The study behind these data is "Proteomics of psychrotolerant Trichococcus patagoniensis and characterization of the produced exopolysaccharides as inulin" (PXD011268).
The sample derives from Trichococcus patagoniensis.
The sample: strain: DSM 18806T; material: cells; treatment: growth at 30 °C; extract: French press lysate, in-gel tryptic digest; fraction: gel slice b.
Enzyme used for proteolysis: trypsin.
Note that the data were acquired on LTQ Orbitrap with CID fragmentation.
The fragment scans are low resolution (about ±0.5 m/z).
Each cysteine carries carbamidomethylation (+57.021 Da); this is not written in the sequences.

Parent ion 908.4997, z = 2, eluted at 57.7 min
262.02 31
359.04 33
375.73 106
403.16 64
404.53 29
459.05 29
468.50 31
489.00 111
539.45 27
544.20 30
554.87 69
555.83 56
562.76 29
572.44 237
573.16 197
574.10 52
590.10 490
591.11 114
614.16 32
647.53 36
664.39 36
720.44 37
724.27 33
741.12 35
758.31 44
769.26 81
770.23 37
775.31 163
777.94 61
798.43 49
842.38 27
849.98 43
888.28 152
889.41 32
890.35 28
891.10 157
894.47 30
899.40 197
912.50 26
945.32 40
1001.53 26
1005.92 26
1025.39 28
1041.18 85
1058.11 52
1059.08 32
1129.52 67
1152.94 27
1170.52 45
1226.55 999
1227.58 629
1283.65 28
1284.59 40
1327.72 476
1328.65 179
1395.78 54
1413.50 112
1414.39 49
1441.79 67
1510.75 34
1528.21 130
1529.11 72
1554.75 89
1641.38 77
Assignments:
y3 403.16
y6 775.31
y7 888.28
y8 1001.53
y10 1129.52
y11 1226.55
y12 1327.72
y12^2 664.39
y14 1554.75
y14^2 777.94
b2 262.02
b3 375.73
b4 489.00
b5 590.10
b10 1041.18
b13 1413.50
b3-NH3 359.04
b5-NH3 573.16
b7-NH3 741.12
b13-H2O 1395.78
b14-H2O 1510.75
y14-H2O^2 or y14-NH3^2 769.26
precursor-H2O^2 899.40
b5-NH3 13C 574.10
b5 13C 591.11
y7 13C 889.41
y11 13C 1227.58
y12 13C 1328.65
b13 13C 1414.39
What it could be:
1) NFNLTPAGIIQMLDLR | 99%
Formula: C81H134N22O23S
Calculated mass: 1814.9713 Da
Precursor mass error: +7.5 ppm
Protein match: S-adenosylmethionine synthase (metK, A0A2T5IKM0)
Residues: 344-359
Taxon: Trichococcus patagoniensis
Observed mass: 1814.985 Da